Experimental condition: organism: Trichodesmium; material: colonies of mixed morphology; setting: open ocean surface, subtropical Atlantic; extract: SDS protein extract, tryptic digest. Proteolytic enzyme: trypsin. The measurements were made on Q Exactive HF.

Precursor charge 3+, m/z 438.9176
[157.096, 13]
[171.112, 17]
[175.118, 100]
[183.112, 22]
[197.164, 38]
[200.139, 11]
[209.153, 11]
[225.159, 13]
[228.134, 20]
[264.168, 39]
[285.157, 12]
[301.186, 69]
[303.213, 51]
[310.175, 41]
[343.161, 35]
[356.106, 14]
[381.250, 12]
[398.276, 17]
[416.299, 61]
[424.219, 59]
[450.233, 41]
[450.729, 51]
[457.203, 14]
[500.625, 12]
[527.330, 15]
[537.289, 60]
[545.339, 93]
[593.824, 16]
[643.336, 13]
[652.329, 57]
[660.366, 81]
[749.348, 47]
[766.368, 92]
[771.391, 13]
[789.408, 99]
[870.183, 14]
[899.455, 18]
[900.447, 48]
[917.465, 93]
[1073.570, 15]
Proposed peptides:
#1 KLGVQEDELKR (prob. 0.99)
PTMs: none
Bond coverage: 9 of 10
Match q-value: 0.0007
Identified fragments:
[157.096, 13] <GV internal>
[171.112, 17] <LG internal>
[175.118, 100] <y1>
[183.112, 22] <n/a>
[197.164, 38] <n/a>
[200.139, 11] <y3-NH3++>
[209.153, 11] <n/a>
[225.159, 13] <b2-NH3>
[228.134, 20] <VQ internal>
[264.168, 39] <y4-H2O++>
[285.157, 12] <GVQ internal>
[301.186, 69] <n/a>
[303.213, 51] <y2>
[310.175, 41] <n/a>
[343.161, 35] <n/a>
[356.106, 14] <n/a>
[381.250, 12] <b4-NH3>
[398.276, 17] <b4>
[416.299, 61] <y3>
[424.219, 59] <n/a>
[450.233, 41] <b8++>
[450.729, 51] <y7-NH3++>
[457.203, 14] <n/a>
[500.625, 12] <n/a>
[527.330, 15] <y4-H2O>
[537.289, 60] <y9++>
[545.339, 93] <y4>
[593.824, 16] <y10++>
[643.336, 13] <y5-NH3>
[652.329, 57] <n/a>
[660.366, 81] <y5>
[749.348, 47] <n/a>
[766.368, 92] <n/a>
[771.391, 13] <y6-H2O>
[789.408, 99] <y6>
[870.183, 14] <n/a>
[899.455, 18] <b8>
[900.447, 48] <y7-NH3>
[917.465, 93] <y7>
[1073.570, 15] <y9>